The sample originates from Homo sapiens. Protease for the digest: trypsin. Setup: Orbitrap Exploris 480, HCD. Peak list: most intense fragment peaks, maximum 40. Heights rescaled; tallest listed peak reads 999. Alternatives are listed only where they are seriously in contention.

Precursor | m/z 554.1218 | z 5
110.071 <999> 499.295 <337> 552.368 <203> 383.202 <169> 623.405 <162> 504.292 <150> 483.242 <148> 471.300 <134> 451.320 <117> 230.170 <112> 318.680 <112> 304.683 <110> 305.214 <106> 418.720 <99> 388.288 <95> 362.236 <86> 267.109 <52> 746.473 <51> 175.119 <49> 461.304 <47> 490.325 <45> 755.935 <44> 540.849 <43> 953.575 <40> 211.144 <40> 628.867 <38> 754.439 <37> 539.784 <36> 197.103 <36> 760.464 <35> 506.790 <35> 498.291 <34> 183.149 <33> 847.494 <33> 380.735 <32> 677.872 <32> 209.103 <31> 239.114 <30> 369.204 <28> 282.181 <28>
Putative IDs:
* (tmtpro)-GHHEAEIK(tmtpro)PLAQSHATK(tmtpro) (65%)
* (tmtpro)-GHHEAELK(tmtpro)PLAQSHATK(tmtpro) (35%)
I/L variants: identical fragment masses.
Annotated peaks, taking the likeliest candidate:
451.320 → y1
552.368 → y2
623.405 → y3
760.464 → y4
380.735 → y4^2+
847.494 → y5
628.867 → y9^2+
362.236 → b1
499.295 → b2
318.680 → b3^2+
383.202 → b4^2+
418.720 → b5^2+
483.242 → b6^2+
539.784 → b7^2+
755.935 → b8^2+
504.292 → b8^3+
471.300 → a2
183.149 → internal-PL-CO
209.103 → internal-HA
211.144 → internal-PL
239.114 → internal-HE-CO
267.109 → internal-HE
282.181 → internal-PLA
746.473 → internal-AEIK(tmtpro)
110.071 → immonium H
305.214 → intact tag